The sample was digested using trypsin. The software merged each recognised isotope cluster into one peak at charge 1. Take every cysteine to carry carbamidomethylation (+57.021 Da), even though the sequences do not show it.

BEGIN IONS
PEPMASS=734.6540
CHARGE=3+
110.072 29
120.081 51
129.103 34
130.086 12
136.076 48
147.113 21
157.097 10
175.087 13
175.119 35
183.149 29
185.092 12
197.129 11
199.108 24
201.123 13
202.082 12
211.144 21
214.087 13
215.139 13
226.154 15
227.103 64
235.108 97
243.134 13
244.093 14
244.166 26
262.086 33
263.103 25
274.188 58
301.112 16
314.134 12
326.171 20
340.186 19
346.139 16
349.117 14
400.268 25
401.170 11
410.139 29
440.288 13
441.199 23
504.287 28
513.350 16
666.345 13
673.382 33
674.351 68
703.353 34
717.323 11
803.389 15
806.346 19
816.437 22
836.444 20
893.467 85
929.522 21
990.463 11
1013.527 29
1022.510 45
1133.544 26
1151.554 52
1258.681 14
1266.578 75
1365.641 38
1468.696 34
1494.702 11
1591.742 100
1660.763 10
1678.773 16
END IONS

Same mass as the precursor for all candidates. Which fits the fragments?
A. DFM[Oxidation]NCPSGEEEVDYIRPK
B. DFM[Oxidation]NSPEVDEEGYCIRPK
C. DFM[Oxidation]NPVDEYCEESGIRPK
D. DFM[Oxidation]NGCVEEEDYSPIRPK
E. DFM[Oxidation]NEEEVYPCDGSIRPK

(B)

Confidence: 0.99
Assignments: {"120.08": "imm F", "129.10": "y1-H2O", "130.09": "y1-NH3", "136.08": "imm Y", "147.11": "y1", "157.10": "internal-SP-CO", "185.09": "internal-SP", "199.11": "internal-PE-CO", "202.08": "internal-NS", "226.15": "y2-H2O", "227.10": "internal-PE", "235.11": "a2", "244.17": "y2", "262.09": "internal-M[Oxidation]N", "263.10": "b2", "314.13": "internal-SPE", "326.17": "internal-PEV", "346.14": "b3-CH4SO", "349.12": "internal-M[Oxidation]NS", "400.27": "y3", "410.14": "b3", "441.20": "internal-PEVD", "513.35": "y4", "673.38": "y5", "836.44": "y6", "893.47": "y7", "1022.51": "y8", "1133.54": "y9-H2O", "1151.55": "y9", "1266.58": "y10", "1365.64": "y11", "1494.70": "y12", "1591.74": "y13", "1660.76": "y14-H2O", "1678.77": "y14"}